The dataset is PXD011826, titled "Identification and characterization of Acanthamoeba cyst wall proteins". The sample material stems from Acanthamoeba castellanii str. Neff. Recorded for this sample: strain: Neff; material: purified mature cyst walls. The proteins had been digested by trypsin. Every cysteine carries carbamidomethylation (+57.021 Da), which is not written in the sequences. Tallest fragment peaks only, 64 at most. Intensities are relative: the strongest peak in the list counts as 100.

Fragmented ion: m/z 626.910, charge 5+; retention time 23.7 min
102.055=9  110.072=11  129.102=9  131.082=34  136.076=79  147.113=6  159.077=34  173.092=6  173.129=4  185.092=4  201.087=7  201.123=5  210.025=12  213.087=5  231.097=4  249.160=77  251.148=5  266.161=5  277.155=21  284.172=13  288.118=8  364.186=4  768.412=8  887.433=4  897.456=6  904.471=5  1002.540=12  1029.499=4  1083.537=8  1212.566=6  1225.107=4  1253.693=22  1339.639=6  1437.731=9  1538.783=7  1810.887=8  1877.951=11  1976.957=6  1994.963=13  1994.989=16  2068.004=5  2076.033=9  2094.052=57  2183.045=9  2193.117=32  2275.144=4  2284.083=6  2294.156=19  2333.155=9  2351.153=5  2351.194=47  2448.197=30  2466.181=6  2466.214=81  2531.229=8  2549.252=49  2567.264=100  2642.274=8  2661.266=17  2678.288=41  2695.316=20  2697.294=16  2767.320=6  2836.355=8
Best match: YLSAETN(deam)GTVVANRDTPKEWETFHVHK
ID confidence: highly likely
Elemental formula: C139H208N38O45
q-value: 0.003
Residues whose order the peaks leave open: Y1-L2, A4-E5, A12-D15, P17-E19, T22-V25
Ion assignments: 102.055 = imm E, 110.072 = imm H, 129.102 = y1-H2O, 131.082 = int(SA-CO), 136.076 = imm Y, 147.113 = y1, 159.077 = int(SA), 173.092 = int(AE-CO), 173.129 = int(LS-CO), 201.087 = int(AE), 201.123 = int(LS), 213.087 = int(ET-H2O), 231.097 = int(ET), 249.160 = a2, 266.161 = y2-H2O, 277.155 = b2, 284.172 = y2, 288.118 = int(SAE), 364.186 = b3, 768.412 = y6, 897.456 = y7, 1083.537 = y8, 1225.107 = y21-NH3 2+, 1339.639 = y23-H2O 2+, 1437.731 = y11, 1538.783 = y12, 1976.957 = y16-H2O, 1994.989 = y16, 2076.033 = y17-H2O, 2094.052 = y17, 2193.117 = y18, 2294.156 = y19, 2351.194 = y20, 2448.197 = y21-H2O, 2466.214 = y21, 2549.252 = y22-H2O, 2567.264 = y22, 2678.288 = y23-H2O, 2767.320 = y24, 2836.355 = y25-H2O